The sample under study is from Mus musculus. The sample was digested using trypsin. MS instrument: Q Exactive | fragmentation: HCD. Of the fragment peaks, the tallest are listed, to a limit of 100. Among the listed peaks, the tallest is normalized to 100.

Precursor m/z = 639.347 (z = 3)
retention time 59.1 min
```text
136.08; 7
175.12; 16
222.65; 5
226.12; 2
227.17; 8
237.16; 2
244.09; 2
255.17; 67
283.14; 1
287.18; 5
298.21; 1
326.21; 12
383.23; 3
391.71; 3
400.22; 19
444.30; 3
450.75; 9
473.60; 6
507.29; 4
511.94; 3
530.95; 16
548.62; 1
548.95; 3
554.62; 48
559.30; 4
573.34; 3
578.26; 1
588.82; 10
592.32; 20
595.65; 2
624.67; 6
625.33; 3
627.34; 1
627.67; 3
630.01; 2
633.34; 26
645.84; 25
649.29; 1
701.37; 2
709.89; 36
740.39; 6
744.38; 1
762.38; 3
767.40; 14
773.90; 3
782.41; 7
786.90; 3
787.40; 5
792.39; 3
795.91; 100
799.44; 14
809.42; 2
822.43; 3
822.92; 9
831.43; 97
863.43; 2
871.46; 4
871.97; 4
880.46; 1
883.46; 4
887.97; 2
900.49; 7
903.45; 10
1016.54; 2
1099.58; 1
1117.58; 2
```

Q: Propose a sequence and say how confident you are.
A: (+27.99)-ILAGDKNYITPEELRR (good)

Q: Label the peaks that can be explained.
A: {"y13^2+": 795.91, "y14^2+": 831.43, "b2": 255.17, "y14^3+": 554.62, "y11^2+": 709.89, "prec-H2O^3+": 633.34, "y10^2+": 645.84, "y15^3+": 592.32, "y6^2+": 400.22, "y13^3+": 530.95, "y1": 175.12, "y12^2+": 767.40, "y6": 799.44, "b3": 326.21, "b8": 903.45, "y9^2+": 588.82, "y7^2+": 450.75, "y14-NH3^2+": 822.92, "a2": 227.17, "y6-NH3": 782.41, "imm(Y)": 136.08, "y7": 900.49, "b7": 740.39, "y3^2+": 222.65, "y13-NH3^2+": 787.40, "y4^2+": 287.18, "y8^2+": 507.29, "b15^2+": 871.46, "y7-NH3": 883.46, "b10^2+": 559.30, "y13-H2O^2+": 786.90, "y6-NH3^2+": 391.71, "b4": 383.23, "y3": 444.30, "internal PEELR": 625.33, "y4": 573.34, "y14-H2O^2+": 822.43, "y11-NH3^2+": 701.37, "b2-H2O": 237.16, "b10": 1117.58, "y15^2+": 887.97, "b9": 1016.54, "internal AGD": 244.09, "b10-H2O": 1099.58, "a3": 298.21}